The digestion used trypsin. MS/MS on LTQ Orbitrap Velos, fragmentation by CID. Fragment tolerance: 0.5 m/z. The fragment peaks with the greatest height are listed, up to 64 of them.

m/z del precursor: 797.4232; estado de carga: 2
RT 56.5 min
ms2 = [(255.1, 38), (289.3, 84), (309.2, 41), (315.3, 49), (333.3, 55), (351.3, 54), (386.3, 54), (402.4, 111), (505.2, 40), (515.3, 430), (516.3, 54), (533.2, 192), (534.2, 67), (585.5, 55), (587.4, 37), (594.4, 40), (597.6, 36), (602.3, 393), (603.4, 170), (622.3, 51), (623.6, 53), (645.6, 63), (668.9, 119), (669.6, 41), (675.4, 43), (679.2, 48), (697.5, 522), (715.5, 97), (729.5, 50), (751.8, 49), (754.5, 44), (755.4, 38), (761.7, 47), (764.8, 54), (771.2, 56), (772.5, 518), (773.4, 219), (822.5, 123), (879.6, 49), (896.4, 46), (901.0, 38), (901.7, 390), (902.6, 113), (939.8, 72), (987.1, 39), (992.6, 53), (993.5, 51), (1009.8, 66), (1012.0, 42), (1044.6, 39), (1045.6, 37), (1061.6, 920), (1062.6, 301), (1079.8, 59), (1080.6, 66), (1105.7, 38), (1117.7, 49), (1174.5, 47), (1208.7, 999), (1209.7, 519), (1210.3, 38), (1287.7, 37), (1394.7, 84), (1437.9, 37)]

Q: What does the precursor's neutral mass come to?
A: 1592.832 Da, from (m/z − 1.00728) × 2.

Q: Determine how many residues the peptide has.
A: The peptide has 14 residues.

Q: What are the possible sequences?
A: {"SLGKFC(cam)EGLSILNR": "99%"}

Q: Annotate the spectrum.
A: 289.3 = y2; 386.3 = b4; 402.4 = y3; 515.3 = y4 or b5-H2O; 533.2 = b5; 534.2 = b5 13C; 585.5 = y5-NH3; 602.3 = y5; 603.4 = y5 13C; 668.9 = y11^2; 675.4 = b6-H2O; 697.5 = y12^2 or y6-H2O; 715.5 = y6; 754.5 = y7-H2O; 772.5 = y7; 773.4 = y7 13C; 822.5 = b7; 879.6 = b8; 901.7 = y8; 902.6 = y8 13C; 992.6 = b9; 1044.6 = y9-NH3; 1061.6 = y9; 1062.6 = y9 13C; 1208.7 = y10; 1209.7 = y10 13C; 1287.7 = b12-H2O